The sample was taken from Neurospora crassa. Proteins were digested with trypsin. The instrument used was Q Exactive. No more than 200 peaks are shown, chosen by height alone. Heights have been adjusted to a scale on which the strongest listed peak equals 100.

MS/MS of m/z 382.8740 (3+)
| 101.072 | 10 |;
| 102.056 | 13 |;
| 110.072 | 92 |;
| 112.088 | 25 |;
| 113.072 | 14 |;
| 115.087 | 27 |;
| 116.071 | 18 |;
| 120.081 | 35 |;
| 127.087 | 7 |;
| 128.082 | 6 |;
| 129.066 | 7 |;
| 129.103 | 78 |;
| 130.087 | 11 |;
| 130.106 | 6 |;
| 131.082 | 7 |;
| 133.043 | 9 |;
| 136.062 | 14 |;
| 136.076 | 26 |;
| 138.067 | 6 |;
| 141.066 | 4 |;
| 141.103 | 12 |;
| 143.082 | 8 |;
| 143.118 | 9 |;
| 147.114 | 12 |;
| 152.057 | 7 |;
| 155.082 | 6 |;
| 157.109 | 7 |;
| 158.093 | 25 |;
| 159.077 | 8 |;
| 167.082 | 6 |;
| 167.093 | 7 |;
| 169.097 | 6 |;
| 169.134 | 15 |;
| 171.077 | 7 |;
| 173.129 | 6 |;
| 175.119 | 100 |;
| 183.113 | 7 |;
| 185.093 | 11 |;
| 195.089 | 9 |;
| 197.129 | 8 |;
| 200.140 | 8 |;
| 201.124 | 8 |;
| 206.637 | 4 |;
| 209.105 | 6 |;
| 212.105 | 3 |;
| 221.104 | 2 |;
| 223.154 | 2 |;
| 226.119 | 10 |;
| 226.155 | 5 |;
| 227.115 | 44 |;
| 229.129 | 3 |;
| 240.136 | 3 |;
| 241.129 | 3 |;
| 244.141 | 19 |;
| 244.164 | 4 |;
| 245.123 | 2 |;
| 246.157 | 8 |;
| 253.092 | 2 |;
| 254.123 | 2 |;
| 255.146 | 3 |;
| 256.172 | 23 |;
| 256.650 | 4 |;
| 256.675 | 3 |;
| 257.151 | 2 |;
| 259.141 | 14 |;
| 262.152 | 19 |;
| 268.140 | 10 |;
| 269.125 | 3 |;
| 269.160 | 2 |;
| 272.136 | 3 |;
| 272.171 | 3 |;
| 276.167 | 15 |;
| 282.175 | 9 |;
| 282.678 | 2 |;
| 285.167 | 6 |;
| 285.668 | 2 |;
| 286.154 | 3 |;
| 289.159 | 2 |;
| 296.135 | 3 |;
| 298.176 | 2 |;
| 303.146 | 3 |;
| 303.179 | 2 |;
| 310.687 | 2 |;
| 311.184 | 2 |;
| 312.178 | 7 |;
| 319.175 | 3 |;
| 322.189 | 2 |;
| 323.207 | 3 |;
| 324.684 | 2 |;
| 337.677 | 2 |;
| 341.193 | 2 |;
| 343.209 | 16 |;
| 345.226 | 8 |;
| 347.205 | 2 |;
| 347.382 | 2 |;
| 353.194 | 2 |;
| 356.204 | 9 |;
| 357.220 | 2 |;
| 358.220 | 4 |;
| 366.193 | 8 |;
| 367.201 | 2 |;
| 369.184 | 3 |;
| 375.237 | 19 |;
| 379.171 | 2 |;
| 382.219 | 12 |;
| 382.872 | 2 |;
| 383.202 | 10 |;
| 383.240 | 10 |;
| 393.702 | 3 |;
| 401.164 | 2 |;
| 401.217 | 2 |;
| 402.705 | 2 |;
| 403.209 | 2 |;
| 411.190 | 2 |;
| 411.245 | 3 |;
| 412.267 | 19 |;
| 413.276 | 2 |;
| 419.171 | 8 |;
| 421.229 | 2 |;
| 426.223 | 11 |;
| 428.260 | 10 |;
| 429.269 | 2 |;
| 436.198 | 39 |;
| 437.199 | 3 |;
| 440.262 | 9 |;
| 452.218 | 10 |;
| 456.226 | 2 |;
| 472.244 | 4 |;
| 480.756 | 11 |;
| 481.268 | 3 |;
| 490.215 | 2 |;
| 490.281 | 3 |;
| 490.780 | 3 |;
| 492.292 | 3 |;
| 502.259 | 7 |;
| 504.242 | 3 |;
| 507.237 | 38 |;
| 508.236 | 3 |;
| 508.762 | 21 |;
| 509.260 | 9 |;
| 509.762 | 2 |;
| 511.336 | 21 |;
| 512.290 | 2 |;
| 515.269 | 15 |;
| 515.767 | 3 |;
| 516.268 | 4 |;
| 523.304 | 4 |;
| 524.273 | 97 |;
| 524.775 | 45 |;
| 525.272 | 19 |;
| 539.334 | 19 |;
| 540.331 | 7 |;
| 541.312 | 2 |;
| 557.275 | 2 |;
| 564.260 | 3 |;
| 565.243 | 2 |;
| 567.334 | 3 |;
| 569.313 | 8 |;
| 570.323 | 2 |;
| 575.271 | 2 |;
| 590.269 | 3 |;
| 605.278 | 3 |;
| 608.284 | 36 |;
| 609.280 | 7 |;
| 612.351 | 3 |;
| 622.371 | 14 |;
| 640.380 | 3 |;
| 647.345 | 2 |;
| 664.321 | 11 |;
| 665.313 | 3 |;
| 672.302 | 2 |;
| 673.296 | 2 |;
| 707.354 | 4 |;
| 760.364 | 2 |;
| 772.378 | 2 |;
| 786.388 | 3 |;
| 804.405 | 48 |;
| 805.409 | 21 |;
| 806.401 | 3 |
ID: VSRPVTAC[Carbamidomethyl]TR
P(correct): 99%
Also possible: none found
Chemical formula: C46H83N17O15S
Calculated mass: 1145.5975 Da
Precursor error: +2.3 ppm
Explained intensity: 41%
Bond coverage: 9 of 9
Measured neutral mass: 1145.600 Da
Order not fixed by the main ion series: none
Labelled peaks:
112.088 imm(R-NH3)
133.043 imm(C(cam))
157.109 y1-H2O
158.093 y1-NH3
169.097 b2-H2O
175.119 y1
254.123 y4(2+)
259.141 y2-NH3
276.167 y2
296.135 y5-NH3(2+)
298.176 internal PVT
312.178 b6-NH3(2+)
341.193 internal SRP
343.209 b3
347.205 b7-H2O(2+)
382.872 parent(3+)
393.702 y7-H2O(2+)
402.705 y7(2+)
412.267 a4
419.171 y3-NH3
436.198 y3
437.199 y3 iso1
440.262 b4
472.244 y8-NH3(2+)
480.756 y8(2+)
507.237 y4
508.236 y4 iso1
511.336 a5
515.269 y9-H2O(2+)
515.767 y9-H2O(2+) iso1
516.268 y9-H2O(2+) iso2
524.273 y9(2+)
524.775 y9(2+) iso1
525.272 y9(2+) iso2
539.334 b5
590.269 y5-H2O
608.284 y5
622.371 b6-H2O
640.380 b6
707.354 y6
786.388 y7-H2O
804.405 y7
805.409 y7 iso1